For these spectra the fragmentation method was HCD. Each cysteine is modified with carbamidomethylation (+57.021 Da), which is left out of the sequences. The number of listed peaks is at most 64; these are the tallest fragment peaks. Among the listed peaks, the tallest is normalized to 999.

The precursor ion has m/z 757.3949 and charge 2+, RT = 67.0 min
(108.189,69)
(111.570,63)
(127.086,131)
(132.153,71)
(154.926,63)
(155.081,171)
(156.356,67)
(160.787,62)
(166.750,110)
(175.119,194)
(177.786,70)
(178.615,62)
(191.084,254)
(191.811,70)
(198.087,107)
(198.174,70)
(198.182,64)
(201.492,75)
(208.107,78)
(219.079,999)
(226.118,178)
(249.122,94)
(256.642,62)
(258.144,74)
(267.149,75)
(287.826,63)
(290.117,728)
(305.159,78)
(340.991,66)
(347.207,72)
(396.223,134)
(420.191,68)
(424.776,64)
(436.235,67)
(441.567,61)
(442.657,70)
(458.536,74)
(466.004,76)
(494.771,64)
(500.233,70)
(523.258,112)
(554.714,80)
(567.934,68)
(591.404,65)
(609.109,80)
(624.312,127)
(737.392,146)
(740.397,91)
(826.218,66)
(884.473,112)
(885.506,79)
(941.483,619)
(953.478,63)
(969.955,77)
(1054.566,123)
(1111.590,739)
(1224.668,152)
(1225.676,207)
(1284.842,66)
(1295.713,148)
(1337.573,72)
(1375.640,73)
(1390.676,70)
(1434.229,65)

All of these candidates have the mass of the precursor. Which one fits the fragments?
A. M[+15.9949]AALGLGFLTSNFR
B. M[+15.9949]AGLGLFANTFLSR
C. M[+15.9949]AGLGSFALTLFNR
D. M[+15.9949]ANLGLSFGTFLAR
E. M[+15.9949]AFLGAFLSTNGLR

Candidate A.

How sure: confident
Matched peaks: 155.08 (b2-CH4SO), 175.12 (y1), 191.08 (a2), 219.08 (b2), 226.12 (b3-CH4SO), 290.12 (b3), 305.16 (y2-NH3), 396.22 (b5-CH4SO), 436.24 (y3), 523.26 (y4), 624.31 (y5), 737.39 (y6), 941.48 (y8), 1054.57 (y9), 1111.59 (y10), 1224.67 (y11), 1225.68 (y11 isotope), 1295.71 (y12)